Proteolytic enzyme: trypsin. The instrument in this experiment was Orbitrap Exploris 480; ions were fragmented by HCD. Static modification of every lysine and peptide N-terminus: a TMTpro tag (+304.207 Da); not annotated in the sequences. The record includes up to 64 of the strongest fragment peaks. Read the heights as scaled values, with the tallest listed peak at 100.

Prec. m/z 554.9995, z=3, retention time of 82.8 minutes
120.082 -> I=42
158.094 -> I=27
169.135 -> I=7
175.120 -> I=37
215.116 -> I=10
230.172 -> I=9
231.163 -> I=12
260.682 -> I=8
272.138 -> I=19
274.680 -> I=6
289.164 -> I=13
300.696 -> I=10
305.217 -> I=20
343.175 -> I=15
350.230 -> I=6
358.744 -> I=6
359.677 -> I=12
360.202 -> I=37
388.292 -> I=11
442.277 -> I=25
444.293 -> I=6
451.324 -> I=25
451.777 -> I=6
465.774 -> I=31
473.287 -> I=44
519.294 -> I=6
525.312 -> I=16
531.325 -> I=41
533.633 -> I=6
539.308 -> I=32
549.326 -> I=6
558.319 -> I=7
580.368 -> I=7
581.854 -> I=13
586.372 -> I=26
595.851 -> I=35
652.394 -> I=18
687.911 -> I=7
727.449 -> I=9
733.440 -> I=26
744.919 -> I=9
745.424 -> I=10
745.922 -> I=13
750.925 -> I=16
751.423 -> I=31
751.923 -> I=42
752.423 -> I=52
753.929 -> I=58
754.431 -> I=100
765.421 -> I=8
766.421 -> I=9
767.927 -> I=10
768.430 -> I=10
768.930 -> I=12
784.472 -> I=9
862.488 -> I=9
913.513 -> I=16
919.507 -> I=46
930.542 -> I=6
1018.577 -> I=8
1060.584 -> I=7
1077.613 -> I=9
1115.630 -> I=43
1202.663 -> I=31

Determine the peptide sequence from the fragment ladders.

Precursor at m/z 554.9995 and 3+, hence neutral mass 1661.977 Da.

y series read C-terminus first; origin at water plus a proton (19.018):
y1 175.120: +156.102 = R
y? 289.164: +114.044 = tentatively N, or G + G
y? 360.202: +71.038 = A
y? 473.287: +113.085 = L/I
y? 586.372: +113.085 = L/I
y? 733.440: +147.068 = F
y? 862.488: +129.048 = E
y? 919.507: +57.019 = G
y? 1018.577: +99.070 = V
y? 1115.630: +97.053 = P
y? 1202.663: +87.033 = S
Subtracting the last y ion from MH+: 460.32 = R with the terminal +304.21

b ladder (N-terminus first), start = proton (1.007):
b? 930.542: +929.535 = a stretch that the mass alone does not identify
b? 1077.613: +147.071 = F

That gives RSPVGEFLLA<gap 114.044>R; these steps do not settle the rest. L = Leu or Ile.

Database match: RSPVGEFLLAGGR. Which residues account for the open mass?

114.044: GG, 114.043 by calculation
Whole peptide: calculated 1661.954 Da, measured 1661.977.

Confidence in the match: near certain
Ion assignments: 120.082 is imm. F, 158.094 is y1-NH3, 175.120 is y1, 215.116 is y2-NH3, 231.163 is b1 2+, 272.138 is y3-NH3, 274.680 is b2 2+, 289.164 is y3, 305.217 is intact tag, 343.175 is y4-NH3, 360.202 is y4, 465.774 is b6 2+, 473.287 is y5, 531.325 is b2-NH3, 539.308 is b7 2+, 549.326 is parent-NH3 3+, 558.319 is y11 2+, 586.372 is y6, 595.851 is b8 2+, 652.394 is b9 2+, 687.911 is b10 2+, 727.449 is b4-NH3, 733.440 is y7, 784.472 is b5-NH3, 862.488 is y8, 913.513 is b6-NH3, 919.507 is y9, 930.542 is b6, 1018.577 is y10, 1060.584 is b7-NH3, 1077.613 is b7, 1115.630 is y11, 1202.663 is y12